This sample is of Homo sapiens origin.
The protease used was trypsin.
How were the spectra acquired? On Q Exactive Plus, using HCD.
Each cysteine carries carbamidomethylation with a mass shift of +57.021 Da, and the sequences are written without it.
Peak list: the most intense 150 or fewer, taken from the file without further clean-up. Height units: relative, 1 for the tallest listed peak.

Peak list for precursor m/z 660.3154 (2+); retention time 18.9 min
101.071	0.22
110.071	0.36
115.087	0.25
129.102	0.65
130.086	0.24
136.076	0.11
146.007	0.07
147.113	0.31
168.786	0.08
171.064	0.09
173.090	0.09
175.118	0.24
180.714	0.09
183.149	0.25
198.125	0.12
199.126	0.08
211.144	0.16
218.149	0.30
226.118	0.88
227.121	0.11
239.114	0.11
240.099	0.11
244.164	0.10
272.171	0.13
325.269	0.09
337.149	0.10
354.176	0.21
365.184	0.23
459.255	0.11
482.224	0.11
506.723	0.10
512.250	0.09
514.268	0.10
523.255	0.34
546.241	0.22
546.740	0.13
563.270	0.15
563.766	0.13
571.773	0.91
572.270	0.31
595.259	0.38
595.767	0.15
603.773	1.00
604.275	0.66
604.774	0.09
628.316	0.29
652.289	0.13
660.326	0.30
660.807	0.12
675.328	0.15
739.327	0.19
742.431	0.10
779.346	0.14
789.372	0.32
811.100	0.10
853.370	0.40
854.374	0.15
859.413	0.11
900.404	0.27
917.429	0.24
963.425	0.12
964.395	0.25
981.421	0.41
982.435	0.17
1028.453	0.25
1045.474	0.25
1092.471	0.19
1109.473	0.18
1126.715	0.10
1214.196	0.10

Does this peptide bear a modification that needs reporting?
Modified: yes (oxidation on M10).

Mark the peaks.
m/z 603.773: y11++
m/z 571.773: y11-CH4SO++
m/z 604.275: y11++ 13C
m/z 129.102: y1-H2O
m/z 981.421: y9
m/z 853.370: y8
m/z 595.259: y11-NH3++
m/z 523.255: y5
m/z 789.372: y8-CH4SO
m/z 572.270: y11-CH4SO++ 13C
m/z 147.113: y1
m/z 218.149: y2
m/z 628.316: precursor-CH4SO++
m/z 183.149: a2
m/z 964.395: y9-NH3
m/z 917.429: y9-CH4SO
m/z 130.086: y1-NH3
m/z 365.184: y3
m/z 101.071: immonium Q
m/z 546.241: y10-H2O++
m/z 354.176: internal PQQ
m/z 1092.471: y10-NH3
m/z 739.327: y7
m/z 1109.473: y10
m/z 211.144: b2
m/z 675.328: y7-CH4SO
m/z 854.374: y8 13C
m/z 546.740: y10-H2O++ 13C
m/z 652.289: y6
m/z 963.425: y9-H2O
m/z 459.255: y5-CH4SO
m/z 604.774: y11++ 13C2

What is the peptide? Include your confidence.
IPQQNSESAM(+15.99)AK
ID confidence: very strong
Next best: none in contention

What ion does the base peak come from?
You are looking at y11++ at m/z 603.773, which corresponds to the last 11 residues (PQQNSESAMAK), charge 2+.